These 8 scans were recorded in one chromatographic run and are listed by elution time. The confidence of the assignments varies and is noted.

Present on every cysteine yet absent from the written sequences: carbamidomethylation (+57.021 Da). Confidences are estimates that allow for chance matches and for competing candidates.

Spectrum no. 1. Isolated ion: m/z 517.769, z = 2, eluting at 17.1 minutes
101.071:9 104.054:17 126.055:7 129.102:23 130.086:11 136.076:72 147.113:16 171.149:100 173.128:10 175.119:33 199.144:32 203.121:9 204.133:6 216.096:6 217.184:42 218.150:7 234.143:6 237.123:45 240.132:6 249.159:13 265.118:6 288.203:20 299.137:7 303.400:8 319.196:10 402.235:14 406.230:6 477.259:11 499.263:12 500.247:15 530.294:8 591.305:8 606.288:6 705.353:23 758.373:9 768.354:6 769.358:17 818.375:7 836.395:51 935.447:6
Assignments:
y1 +K	147.113
y2 +G	204.133
y6	705.353
y7 +M	836.395
y8 +V	935.447
b2 +VV	199.144
y1-18	129.102
y1-17	130.086
y7-18	818.375
a2	171.149
Imm-M	104.054
Best candidate: VVMDRETGK, 85%
Modifications: none; Explained intensity: 41%

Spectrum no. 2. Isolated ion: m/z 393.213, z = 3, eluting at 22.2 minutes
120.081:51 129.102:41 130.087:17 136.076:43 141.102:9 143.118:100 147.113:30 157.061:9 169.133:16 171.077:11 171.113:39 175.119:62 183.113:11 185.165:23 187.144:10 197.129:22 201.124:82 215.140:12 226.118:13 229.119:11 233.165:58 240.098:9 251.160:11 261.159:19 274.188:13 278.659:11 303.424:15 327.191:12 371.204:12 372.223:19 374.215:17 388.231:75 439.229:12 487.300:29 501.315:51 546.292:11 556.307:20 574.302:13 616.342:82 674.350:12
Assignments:
y1 +K	147.113
y3^2 +FV	197.129
b6	556.307
y1-18	129.102
y1-17	130.087
Imm-F	120.081
Best candidate: AGISLNDNFVK, 45%

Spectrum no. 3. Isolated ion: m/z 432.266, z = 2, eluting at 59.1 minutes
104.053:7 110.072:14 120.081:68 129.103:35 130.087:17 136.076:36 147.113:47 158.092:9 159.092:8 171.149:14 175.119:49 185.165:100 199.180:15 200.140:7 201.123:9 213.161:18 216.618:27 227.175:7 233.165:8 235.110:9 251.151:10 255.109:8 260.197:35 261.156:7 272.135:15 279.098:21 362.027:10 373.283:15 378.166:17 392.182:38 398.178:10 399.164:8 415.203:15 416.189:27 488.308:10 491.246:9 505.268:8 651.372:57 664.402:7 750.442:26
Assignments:
y1 +K	147.113
y2 +I	260.197
y3 +L	373.283
y4 +D	488.308
y5 +Y	651.372
y6 +V	750.442
b2 +LV	213.161
b4 +YD	491.246
y1-18	129.103
y1-17	130.087
a2	185.165
internal-LI-28	199.180
internal-LI	227.175
internal-YD	279.098
internal-VYD	378.166
internal-YDL	392.182
internal-YDLI	505.268
Imm-Y	136.076
Best candidate: LVYDLIK, 50% / LVYDLLK, 45%
The sequence fits with Ile and with Leu.

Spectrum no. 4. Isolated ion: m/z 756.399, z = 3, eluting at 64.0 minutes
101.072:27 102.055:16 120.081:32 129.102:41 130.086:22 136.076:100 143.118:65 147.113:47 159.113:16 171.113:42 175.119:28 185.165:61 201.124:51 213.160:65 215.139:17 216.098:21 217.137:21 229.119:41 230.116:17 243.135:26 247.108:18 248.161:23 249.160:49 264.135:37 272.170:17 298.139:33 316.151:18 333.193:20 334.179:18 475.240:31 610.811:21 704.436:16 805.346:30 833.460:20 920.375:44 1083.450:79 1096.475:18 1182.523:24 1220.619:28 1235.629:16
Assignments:
y1 +K	147.113
y18^2	833.460
b2 +GI	171.113
y1-18	129.102
y1-17	130.086
y2-17	201.124
a2	143.118
Imm-Q	101.072
Imm-E	102.055
Imm-F	120.081
Best candidate: GIENTSGPLGQGHTFAVGAAIAAK, 60%

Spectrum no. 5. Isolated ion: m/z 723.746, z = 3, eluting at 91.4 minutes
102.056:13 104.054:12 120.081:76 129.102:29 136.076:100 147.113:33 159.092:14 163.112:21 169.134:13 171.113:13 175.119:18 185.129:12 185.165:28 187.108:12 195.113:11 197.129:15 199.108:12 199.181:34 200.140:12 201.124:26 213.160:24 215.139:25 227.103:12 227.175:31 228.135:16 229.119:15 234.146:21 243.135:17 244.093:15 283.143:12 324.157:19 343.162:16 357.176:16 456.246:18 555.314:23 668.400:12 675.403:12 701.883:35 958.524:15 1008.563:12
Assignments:
y1 +K	147.113
y2 +S	234.146
y6	675.403
y13^2	701.883
b2 +VI	213.160
b5 +VNE	555.314
b6 +I	668.400
y1-18	129.102
a2	185.165
internal-PPE	324.157
internal-VNE	343.162
internal-NEI	357.176
internal-IVNE	456.246
Imm-E	102.056
Imm-Y	136.076
Best candidate: VIVNEIVPPEAGYINTIISK, 90%
Modifications: none; Explained intensity: 46%

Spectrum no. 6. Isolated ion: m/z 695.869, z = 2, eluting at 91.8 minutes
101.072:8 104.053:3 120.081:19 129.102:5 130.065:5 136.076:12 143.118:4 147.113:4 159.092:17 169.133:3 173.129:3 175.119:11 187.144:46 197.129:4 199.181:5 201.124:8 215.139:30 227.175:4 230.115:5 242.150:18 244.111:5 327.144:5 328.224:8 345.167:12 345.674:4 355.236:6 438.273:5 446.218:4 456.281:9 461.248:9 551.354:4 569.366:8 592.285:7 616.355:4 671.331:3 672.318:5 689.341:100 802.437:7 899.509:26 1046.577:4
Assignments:
y1 +R	175.119
y5	616.355
y8 +PSV	899.509
y9 +F	1046.577
b2 +WG	244.111
b3-18	327.144
internal-VALA	355.236
Imm-F	120.081
Imm-W	159.092
Best candidate: WGTFPSVALAWR, 80%

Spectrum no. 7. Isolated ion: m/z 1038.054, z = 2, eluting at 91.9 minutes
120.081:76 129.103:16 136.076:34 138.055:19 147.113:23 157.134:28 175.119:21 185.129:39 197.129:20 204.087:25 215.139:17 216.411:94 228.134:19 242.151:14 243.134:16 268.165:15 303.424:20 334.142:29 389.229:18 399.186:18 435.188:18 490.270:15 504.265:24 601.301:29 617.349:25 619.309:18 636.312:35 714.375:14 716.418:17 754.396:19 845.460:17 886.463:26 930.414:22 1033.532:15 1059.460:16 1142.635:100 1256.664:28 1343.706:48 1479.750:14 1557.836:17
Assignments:
y1 +K	147.113
y4 +DIE	504.265
y5 +L	617.349
y6 +V	716.418
y7 +E	845.460
y10 +PSL	1142.635
y11 +N	1256.664
y12 +S	1343.706
y14 +TI	1557.836
b2 +AL	185.129
b6	619.309
y1-18	129.103
b6-18	601.301
b7-18	714.375
a2	157.134
internal-TI-18	197.129
internal-TI	215.139
internal-LE	243.134
internal-FGE	334.142
internal-FGET	435.188
Imm-F	120.081
Best candidate: ALFGETISNPSLEVLDIEK, 99%
Modifications: none; Explained intensity: 57%

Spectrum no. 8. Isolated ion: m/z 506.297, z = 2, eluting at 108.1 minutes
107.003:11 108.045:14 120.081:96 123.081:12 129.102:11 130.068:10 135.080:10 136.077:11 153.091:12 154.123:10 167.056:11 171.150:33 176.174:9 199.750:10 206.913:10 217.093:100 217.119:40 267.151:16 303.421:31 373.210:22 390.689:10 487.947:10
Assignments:
y3 +PEK	373.210
y1-18	129.102
Best candidate: KPSINVPEK, 40%

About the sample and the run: Proteolytic enzyme: trypsin. The fragmentation method was HCD.